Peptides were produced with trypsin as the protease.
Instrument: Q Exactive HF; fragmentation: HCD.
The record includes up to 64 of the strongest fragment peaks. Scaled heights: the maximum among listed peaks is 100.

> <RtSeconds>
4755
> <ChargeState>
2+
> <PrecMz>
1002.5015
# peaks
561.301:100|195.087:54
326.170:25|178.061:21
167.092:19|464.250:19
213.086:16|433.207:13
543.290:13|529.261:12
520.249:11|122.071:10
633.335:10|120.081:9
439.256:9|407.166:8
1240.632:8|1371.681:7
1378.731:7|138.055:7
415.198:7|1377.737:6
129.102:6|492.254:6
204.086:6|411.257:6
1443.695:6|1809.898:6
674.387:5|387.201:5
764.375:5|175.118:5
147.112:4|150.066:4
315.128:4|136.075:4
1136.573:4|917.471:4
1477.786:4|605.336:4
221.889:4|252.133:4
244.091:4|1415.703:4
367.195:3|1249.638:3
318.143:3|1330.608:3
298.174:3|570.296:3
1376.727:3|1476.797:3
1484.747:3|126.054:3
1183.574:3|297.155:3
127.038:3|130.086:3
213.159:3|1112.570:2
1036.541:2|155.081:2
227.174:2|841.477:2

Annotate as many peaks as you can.
Imm-F (120.081) | y1-18 (129.102) | y1-17 (130.086) | Imm-Y (136.075) | y1 (147.112) | int(PG) (155.081) | a2 (167.092) | b2 (195.087) | int(PD) (213.086) | int(LI) (227.174) | int(PPG) (252.133) | int(PGY) (318.143) | int(PDL) (326.170) | y3 (367.195) | b4 (407.166) | int(PPGY) (415.198) | int(PDLI) (439.256) | y4 (464.250) | a5 (492.254) | b5 (520.249) | y5 (561.301) | int(PDLIM) (570.296) | a6 (605.336) | b6 (633.335) | y6 (674.387) | b7 (764.375) | y9 (1036.541) | y11 (1240.632) | b12 (1330.608) | y12 (1371.681) | a13 (1415.703) | b13 (1443.695) | y13 (1484.747) | y16 (1809.898)

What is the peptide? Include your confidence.
GHPDLIMGFNTFLPPGYK 99%

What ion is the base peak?
Ion: y5. m/z: 561.301. Corresponds to the last 5 residues (PPGYK), charge 1+.

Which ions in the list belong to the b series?
b2, b4, b5, b6, b7, b12 and b13.